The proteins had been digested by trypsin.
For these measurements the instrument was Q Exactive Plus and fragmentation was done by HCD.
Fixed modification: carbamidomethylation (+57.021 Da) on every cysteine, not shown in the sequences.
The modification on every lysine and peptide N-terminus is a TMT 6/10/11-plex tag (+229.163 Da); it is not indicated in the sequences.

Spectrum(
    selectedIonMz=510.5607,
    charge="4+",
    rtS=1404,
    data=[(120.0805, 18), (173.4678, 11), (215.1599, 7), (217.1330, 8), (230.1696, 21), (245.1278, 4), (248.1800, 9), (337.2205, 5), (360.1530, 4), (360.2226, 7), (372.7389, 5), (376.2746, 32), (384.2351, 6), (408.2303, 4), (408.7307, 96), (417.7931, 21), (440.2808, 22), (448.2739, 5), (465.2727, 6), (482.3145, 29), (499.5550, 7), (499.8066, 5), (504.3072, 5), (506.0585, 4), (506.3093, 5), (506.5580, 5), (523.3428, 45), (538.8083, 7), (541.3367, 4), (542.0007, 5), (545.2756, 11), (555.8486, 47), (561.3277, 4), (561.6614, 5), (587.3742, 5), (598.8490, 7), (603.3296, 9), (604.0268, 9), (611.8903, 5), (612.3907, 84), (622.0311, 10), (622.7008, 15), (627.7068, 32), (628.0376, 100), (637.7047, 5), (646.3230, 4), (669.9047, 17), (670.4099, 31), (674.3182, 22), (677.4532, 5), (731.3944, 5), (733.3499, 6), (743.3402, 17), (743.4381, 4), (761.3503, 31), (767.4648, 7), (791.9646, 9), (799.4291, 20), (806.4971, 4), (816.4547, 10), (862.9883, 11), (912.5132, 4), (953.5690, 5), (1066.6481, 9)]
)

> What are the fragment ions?
m/z 376.27: y1 +K
m/z 417.79: y3++ +TK
m/z 482.31: y4++ +E
m/z 555.85: y5++ +F
m/z 612.39: y6++ +L
m/z 669.90: y7++ +D
m/z 743.44: y8++ +F
m/z 791.96: y9++ +P
m/z 816.45: b5
m/z 408.73: b5++
m/z 465.27: b6++ +L
m/z 538.81: b7++ +F
m/z 603.33: b8++ +E
m/z 440.28: b2-NH3
m/z 799.43: b5-NH3
m/z 912.51: b6-NH3
m/z 506.06: precursor-H2O++++
m/z 506.31: precursor-NH3++++
m/z 217.13: int PF-CO
m/z 245.13: int PF
m/z 360.15: int PFD
m/z 120.08: immonium F
m/z 230.17: whole tag
m/z 506.56: precursor-NH3++++ isotope

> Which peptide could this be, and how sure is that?
RAPFDLFETKK - high